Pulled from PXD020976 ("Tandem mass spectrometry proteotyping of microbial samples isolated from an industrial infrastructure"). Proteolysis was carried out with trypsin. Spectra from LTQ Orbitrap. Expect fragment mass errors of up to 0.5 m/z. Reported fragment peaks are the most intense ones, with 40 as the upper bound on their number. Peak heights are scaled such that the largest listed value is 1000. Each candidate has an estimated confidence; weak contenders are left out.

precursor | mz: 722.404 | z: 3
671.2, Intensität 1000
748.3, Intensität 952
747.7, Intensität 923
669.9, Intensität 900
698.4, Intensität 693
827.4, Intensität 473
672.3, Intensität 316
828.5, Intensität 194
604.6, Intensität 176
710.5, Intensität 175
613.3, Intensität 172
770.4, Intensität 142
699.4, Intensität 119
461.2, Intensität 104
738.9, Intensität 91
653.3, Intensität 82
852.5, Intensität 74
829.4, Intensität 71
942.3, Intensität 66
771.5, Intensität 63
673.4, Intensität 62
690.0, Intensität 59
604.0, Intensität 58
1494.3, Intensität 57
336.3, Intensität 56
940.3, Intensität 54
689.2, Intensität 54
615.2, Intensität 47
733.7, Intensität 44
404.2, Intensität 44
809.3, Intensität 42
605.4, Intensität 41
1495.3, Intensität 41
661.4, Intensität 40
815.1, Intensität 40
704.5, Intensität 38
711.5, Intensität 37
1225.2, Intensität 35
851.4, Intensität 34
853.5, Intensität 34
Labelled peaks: y3 +TQR at 404.2, y4 +G at 461.2, y6 +PI at 671.2, y6²⁺ at 336.3, y7 +V at 770.4, y8 +G at 827.4, y14²⁺ at 733.7, b12²⁺ at 613.3, b13²⁺ +L at 669.9, b14²⁺ +G at 698.4, b15²⁺ +V at 748.3, y6-H2O at 653.3, y8-H2O at 809.3, b12-H2O²⁺ at 604.6, b15-H2O²⁺ at 738.9, y6 iso1 at 672.3, y7 iso1 at 771.5, y8 iso1 at 828.5
Suggested sequence: QTNLTAADPVTLLGVPIGTQR, probable
Theoretical neutral mass: 2164.1852 Da
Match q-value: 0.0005
Observed mass: 2164.190 Da
Residues the ladder does not order: Q1-A7, D8-L12, P16-I17, T19-R21